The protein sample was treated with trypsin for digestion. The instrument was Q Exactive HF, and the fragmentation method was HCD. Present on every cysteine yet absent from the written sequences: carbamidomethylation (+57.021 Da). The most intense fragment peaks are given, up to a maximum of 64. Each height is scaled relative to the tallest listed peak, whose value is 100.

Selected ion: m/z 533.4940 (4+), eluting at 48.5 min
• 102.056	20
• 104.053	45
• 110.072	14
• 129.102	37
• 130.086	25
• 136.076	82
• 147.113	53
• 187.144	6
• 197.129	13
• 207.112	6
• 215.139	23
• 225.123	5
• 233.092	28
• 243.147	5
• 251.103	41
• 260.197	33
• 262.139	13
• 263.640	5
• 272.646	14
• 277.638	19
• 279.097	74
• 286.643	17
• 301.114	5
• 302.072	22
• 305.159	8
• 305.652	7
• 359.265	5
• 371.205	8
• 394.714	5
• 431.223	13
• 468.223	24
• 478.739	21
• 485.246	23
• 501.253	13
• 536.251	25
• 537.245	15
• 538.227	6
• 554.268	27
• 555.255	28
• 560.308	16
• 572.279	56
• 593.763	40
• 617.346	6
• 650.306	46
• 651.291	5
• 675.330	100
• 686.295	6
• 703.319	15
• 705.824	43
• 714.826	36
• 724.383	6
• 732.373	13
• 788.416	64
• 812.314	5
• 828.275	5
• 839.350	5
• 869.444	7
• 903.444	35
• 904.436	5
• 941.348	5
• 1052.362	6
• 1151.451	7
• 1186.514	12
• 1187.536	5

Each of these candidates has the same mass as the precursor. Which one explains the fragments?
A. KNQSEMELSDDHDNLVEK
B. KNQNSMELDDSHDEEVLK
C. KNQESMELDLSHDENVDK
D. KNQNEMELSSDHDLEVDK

B fits best. Series b and y, matched ions: 3 for A, 18 for B, 4 for C and 5 for D.

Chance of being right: 0.99
Assigned peaks:
572.279  b(5)
147.113  y(1)
650.306  y(11)^2
104.053  immonium M
705.824  y(12)-H2O^2
593.763  y(10)^2
129.102  y(1)-H2O
714.826  y(12)^2
260.197  y(2)
555.255  b(5)-NH3
554.268  b(5)-H2O
130.086  y(1)-NH3
536.251  y(9)^2
468.223  b(4)-NH3
485.246  b(4)
478.739  y(8)^2
102.056  immonium E
277.638  b(5)-H2O^2
286.643  b(5)^2
703.319  b(6)
110.072  immonium H
732.373  y(6)
1186.514  y(10)
371.205  b(3)
869.444  y(7)
617.346  y(5)
686.295  b(6)-NH3
359.265  y(3)
243.147  b(2)